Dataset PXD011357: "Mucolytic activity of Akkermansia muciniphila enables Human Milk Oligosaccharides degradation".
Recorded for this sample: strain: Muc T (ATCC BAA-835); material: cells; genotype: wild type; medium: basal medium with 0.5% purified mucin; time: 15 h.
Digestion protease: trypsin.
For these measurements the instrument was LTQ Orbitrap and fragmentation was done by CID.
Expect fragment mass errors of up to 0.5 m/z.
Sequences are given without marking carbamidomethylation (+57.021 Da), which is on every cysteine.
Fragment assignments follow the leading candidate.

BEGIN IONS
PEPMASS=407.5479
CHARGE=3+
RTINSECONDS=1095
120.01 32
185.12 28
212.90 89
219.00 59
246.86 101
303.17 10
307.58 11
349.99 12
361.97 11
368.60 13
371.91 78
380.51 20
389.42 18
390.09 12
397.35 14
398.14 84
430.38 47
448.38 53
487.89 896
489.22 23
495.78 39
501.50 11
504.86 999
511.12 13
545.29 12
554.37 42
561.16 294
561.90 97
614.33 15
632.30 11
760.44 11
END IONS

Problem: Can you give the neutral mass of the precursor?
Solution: From (m/z − 1.00728) × 3 we get 1219.622 Da.

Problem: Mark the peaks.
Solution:
* 760.44 = y6
* 430.38 = y7++ +V
* 487.89 = y8++ +D
* 561.16 = y9++ +F
* 246.86 = b2 +VF
* 371.91 = y6-H2O++
* 219.00 = a2
* 120.01 = F immonium

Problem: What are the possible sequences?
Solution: {"VFDVQEAEKR": "99%"}